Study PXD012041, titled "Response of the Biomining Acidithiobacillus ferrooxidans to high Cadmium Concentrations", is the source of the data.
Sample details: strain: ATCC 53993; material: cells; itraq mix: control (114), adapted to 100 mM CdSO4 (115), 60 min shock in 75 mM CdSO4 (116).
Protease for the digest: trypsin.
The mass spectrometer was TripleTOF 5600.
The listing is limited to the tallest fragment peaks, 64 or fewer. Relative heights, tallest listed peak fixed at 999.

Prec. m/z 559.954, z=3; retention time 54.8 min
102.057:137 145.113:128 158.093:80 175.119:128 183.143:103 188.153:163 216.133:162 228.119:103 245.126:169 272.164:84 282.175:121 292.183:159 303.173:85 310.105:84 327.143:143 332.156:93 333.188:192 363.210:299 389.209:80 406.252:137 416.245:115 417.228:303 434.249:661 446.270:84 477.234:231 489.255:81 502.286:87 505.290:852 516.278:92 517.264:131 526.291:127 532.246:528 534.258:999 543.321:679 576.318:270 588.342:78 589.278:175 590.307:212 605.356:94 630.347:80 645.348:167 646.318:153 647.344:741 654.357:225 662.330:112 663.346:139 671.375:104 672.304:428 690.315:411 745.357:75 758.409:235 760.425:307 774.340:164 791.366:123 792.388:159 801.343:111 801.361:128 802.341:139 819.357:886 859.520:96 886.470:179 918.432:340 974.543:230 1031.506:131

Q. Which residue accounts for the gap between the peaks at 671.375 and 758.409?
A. Between the peaks lies a gap of 87.034, matching serine (S), for which the residue mass is 87.032.

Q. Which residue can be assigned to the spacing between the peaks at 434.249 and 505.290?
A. It works out to 71.041, which fits alanine (A) (residue mass 71.037).

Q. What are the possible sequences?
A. [+144.1021]-FAAAASEQSQPIASR (confident, 99%)

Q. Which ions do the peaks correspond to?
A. 175.119 y1 | 333.188 y3 | 446.270 y4 | 543.321 y5 | 272.164 y5²⁺ | 671.375 y6 | 758.409 y7 | 886.470 y8 | 292.183 b1 | 363.210 b2 | 434.249 b3 | 505.290 b4 | 576.318 b5 | 663.346 b6 | 792.388 b7 | 158.093 y1-NH3 | 245.126 y2-NH3 | 526.291 y5-NH3 | 654.357 y6-NH3 | 416.245 b3-H2O | 645.348 b6-H2O | 406.252 a3
Probably mixed in: [+144.1021]-ASNDGTEVIIGGASSR (3+, m/z 559.95): 532.246 b4 | 534.258 y6 | 647.344 y7 | 690.315 b6 | 760.425 y8 | 819.357 b7 | 1031.506 b9